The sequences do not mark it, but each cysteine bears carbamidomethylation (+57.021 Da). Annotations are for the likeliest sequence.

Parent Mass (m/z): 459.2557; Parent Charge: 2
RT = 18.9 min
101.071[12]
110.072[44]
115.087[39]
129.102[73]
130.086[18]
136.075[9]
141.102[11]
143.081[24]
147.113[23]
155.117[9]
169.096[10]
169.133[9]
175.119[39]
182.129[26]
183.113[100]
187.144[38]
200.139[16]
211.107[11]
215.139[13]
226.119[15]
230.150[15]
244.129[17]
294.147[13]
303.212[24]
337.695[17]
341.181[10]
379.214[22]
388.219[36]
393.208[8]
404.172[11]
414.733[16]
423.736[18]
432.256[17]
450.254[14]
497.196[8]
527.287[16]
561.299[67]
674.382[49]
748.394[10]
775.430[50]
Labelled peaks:
* 115.09 = a2
* 143.08 = b2
* 175.12 = y1
* 187.14 = internal TL-CO
* 215.14 = internal TL
* 226.12 = b3-H2O
* 244.13 = b3
* 303.21 = y2
* 337.70 = y5++
* 379.21 = y6-H2O++
* 388.22 = y6++
* 414.73 = y7-H2O++
* 423.74 = y7++
* 432.26 = y3
* 450.25 = parent-H2O++
* 561.30 = y4
* 674.38 = y5
* 775.43 = y6
Proposed sequence: AATLEEKR, 99%
Elemental formula: C38H68N12O14 | Theoretical neutral mass: 916.4978 Da | Matched intensity: 53% | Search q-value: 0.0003 | From protein: Myosin-14 (Myh14, Q6URW6) | Protein positions: 1746-1753 | Observed mass: 916.497 Da | Order taken from the database: none

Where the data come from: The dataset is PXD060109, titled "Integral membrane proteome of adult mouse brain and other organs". The sample material stems from Mus musculus. Experimental condition: genotype: wild type; material: intestine; extract: integral membrane fraction (carbonate-extracted); time: adult. The peptides come from proteins digested with trypsin.